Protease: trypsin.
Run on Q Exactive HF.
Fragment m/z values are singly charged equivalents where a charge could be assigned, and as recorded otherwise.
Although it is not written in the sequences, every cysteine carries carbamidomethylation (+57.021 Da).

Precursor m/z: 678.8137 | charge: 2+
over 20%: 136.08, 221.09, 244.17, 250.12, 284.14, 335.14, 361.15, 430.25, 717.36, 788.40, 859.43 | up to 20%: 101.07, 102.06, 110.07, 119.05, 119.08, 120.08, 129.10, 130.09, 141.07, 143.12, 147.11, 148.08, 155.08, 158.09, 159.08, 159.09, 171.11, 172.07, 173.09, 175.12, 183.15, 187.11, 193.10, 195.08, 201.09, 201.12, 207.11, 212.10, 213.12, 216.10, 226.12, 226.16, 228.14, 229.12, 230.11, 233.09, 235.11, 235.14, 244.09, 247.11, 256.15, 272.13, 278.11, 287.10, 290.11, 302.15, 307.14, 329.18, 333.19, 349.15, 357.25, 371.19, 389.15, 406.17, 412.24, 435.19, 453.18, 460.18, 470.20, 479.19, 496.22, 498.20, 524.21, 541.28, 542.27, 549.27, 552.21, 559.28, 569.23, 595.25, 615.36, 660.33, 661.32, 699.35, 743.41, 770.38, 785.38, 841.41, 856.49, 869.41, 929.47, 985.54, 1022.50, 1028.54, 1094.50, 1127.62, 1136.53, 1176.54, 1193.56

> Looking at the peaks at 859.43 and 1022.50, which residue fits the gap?
The gap amounts to 163.07; the matching residue is tyrosine (Y) at residue mass 163.06.

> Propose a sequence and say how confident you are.
- YGNYAAGTEPWK 0.99

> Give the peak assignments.
102.06 (E immonium) | 129.10 (y1-18) | 130.09 (y1-17) | 136.08 (Y immonium) | 141.07 (int GT-18) | 147.11 (y1) | 159.08 (int GT) | 159.09 (W immonium) | 172.07 (int GN) | 193.10 (a2) | 207.11 (int YA-28) | 212.10 (int AGT-18) | 221.09 (b2) | 230.11 (int AGT) | 235.11 (int YA) | 250.12 (int NY-28) | 256.15 (int PW-28) | 278.11 (int NY) | 284.14 (int PW) | 307.14 (a3) | 333.19 (y2) | 335.14 (b3) | 349.15 (int NYA) | 406.17 (int GNYA) | 412.24 (y3-18) | 430.25 (y3) | 470.20 (a4) | 498.20 (b4) | 541.28 (y4-18) | 552.21 (b5-17) | 559.28 (y4) | 569.23 (b5) | 660.33 (y5) | 699.35 (y6-18) | 717.36 (y6) | 770.38 (y7-18) | 788.40 (y7) | 841.41 (y8-18) | 859.43 (y8) | 1022.50 (y9) | 1136.53 (y10) | 1176.54 (y11-17) | 1193.56 (y11)

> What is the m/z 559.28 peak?
m/z 559.28 corresponds to y4, i.e. the last 4 residues (EPWK), charge 1+.